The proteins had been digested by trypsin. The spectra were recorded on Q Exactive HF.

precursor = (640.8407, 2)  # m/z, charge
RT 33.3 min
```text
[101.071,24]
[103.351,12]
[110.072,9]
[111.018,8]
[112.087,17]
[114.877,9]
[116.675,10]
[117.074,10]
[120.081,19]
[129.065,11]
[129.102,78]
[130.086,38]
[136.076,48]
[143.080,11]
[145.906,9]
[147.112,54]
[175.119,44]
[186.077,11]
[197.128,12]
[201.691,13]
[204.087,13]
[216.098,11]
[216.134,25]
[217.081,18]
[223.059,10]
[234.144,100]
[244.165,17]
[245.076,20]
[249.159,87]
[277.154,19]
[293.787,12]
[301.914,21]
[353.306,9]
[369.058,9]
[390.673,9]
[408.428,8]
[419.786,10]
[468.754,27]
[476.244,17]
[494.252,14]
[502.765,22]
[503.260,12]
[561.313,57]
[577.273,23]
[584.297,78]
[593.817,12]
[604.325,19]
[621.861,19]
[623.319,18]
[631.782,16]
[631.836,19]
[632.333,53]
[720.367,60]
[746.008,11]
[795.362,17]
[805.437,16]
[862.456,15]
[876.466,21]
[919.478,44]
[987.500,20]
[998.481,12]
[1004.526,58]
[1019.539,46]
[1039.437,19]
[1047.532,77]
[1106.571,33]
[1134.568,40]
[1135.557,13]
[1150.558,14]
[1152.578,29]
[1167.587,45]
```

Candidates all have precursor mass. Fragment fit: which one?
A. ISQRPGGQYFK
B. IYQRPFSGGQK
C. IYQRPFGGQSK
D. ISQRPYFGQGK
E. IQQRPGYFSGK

The answer is C, IYQRPFGGQSK. Counting the matched b and y ions gives 6 for A, 13 for B, 17 for C, 4 for D and 4 for E.

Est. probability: 99%
Explained peaks:
| m/z | ion |
|---|---|
| 101.07 | Imm-Q |
| 112.09 | Imm-R-NH3 |
| 120.08 | Imm-F |
| 129.10 | y1-H2O |
| 130.09 | y1-NH3 |
| 136.08 | Imm-Y |
| 147.11 | y1 |
| 216.10 | QS internal |
| 216.13 | y2-H2O |
| 234.14 | y2 |
| 249.16 | a2 |
| 277.15 | b2 |
| 476.24 | y5 |
| 494.25 | y9-NH3^2 |
| 502.77 | y9^2 |
| 561.31 | b4 |
| 584.30 | y10^2 |
| 623.32 | y6 |
| 631.84 | precursor-H2O^2 |
| 720.37 | y7 |
| 805.44 | b6 |
| 862.46 | b7 |
| 876.47 | y8 |
| 919.48 | b8 |
| 987.50 | y9-NH3 |
| 1004.53 | y9 |
| 1019.54 | a9 |
| 1047.53 | b9 |
| 1106.57 | a10 |
| 1134.57 | b10 |
| 1150.56 | y10-NH3 |
| 1167.59 | y10 |